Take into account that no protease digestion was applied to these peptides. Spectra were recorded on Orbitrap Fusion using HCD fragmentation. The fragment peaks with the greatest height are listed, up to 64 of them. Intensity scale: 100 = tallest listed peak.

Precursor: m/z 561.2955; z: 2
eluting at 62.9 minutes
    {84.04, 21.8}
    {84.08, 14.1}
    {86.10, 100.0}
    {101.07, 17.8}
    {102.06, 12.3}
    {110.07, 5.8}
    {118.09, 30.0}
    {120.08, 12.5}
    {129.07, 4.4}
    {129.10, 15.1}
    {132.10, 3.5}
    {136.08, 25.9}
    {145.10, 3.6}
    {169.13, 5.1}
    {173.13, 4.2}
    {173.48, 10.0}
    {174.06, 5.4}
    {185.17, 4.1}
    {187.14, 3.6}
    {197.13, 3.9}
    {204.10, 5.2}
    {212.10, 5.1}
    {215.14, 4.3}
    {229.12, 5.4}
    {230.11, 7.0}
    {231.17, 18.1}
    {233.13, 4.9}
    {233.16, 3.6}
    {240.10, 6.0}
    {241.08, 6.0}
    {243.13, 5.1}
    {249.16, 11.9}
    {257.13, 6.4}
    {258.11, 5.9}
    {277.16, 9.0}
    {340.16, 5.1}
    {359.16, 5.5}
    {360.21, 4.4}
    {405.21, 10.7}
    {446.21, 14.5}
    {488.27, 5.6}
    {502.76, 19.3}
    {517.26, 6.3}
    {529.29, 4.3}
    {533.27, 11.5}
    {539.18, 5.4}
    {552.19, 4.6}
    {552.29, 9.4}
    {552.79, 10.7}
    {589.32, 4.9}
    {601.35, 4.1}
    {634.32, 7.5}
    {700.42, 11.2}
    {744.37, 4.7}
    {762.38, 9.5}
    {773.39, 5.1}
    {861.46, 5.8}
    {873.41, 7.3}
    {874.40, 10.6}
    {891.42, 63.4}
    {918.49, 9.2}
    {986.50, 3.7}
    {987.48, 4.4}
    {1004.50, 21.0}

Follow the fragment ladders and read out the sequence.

The precursor m/z of 561.2955 at charge 2+ translates to a neutral mass of 1120.576 Da.

y ions, from the C-terminus, starting at water plus a proton (19.018):
y1 118.09: +99.07 = V
y2 231.17: +113.08 = L/I
y3 360.21: +129.04 = E
y4 488.27: +128.06 = Q
y5 589.32: +101.05 = T
What is left from the last y ion to MH+: 532.26 = a gap (residues unknown)

b-ion series, N-terminus onward, starting at 1.007 (a proton):
b2 277.16: +276.15 = possibly L/I + Y
b3 405.21: +128.05 = Q
b4 533.27: +128.06 = Q
b5 634.32: +101.05 = T
b6 762.38: +128.06 = Q
b7 891.42: +129.04 = E
b8 1004.50: +113.08 = L/I
End of the b ladder to MH+ - H2O: 99.07 = V

So far the sequence reads <gap 276.15>QQTQELV, with masses in place of the unread parts. Read L as L or I.

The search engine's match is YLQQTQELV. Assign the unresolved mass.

The gap of 276.15 is YL, calculated 276.147.
Calculated mass 1120.576 Da; observed 1120.576 Da.

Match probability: 0.99
What each peak is: 118.09 is y1 +V, 231.17 is y2 +L, 360.21 is y3 +E, 488.27 is y4 +Q, 589.32 is y5 +T, 277.16 is b2 +YL, 405.21 is b3 +Q, 533.27 is b4 +Q, 634.32 is b5 +T, 762.38 is b6 +Q, 891.42 is b7 +E, 1004.50 is b8 +L, 744.37 is b6-H2O, 873.41 is b7-H2O, 874.40 is b7-NH3, 986.50 is b8-H2O, 987.48 is b8-NH3, 249.16 is a2, 552.29 is prec-H2O++, 552.79 is prec-NH3++, 212.10 is int(QT-H2O), 215.14 is int(EL-CO), 230.11 is int(QT), 240.10 is int(QE-H2O), 243.13 is int(EL), 257.13 is int(QQ), 258.11 is int(QE), 359.16 is int(TQE), 84.04 is Imm-E-H2O, 86.10 is Imm-L/I, 101.07 is Imm-Q, 102.06 is Imm-E, 136.08 is Imm-Y